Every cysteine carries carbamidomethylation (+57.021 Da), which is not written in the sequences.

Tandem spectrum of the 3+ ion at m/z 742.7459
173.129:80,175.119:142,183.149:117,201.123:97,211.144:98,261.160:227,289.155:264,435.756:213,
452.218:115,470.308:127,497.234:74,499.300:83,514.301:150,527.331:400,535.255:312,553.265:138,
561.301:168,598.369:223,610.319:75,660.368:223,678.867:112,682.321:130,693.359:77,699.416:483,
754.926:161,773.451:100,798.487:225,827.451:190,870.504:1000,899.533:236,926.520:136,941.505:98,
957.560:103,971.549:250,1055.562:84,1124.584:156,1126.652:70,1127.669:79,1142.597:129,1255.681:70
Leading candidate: KIDIDLEVESLTPIVSIGER, probability 0.99
Chemical formula: C98H168N24O34
Calculated monoisotopic mass: 2225.2155 Da
Explained intensity: 47%
Backbone bonds with an ion: 10 of 19
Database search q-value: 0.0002
Labelled peaks:
173.129:80 [SL-CO internal],175.119:142 [y1],183.149:117 [PI-CO internal],201.123:97 [SL internal],211.144:98 [PI internal],261.160:227 [?],289.155:264 [?],435.756:213 [y8++],
452.218:115 [?],470.308:127 [?],497.234:74 [?],499.300:83 [?],514.301:150 [?],527.331:400 [?],535.255:312 [?],553.265:138 [?],
561.301:168 [y5],598.369:223 [?],610.319:75 [?],660.368:223 [y6],678.867:112 [b12++],682.321:130 [?],693.359:77 [?],699.416:483 [?],
754.926:161 [?],773.451:100 [y7],798.487:225 [?],827.451:190 [b7],870.504:1000 [y8],899.533:236 [?],926.520:136 [b8],941.505:98 [?],
957.560:103 [?],971.549:250 [y9],1055.562:84 [b9],1124.584:156 [b10-H2O],1126.652:70 [?],1127.669:79 [?],1142.597:129 [b10],1255.681:70 [b11]

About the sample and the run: Sample conditions: organism: Synechococcus; treatment: cyanophage infection. Enzymatic digestion was performed using trypsin. Spectra from Q Exactive, fragmentation method HCD.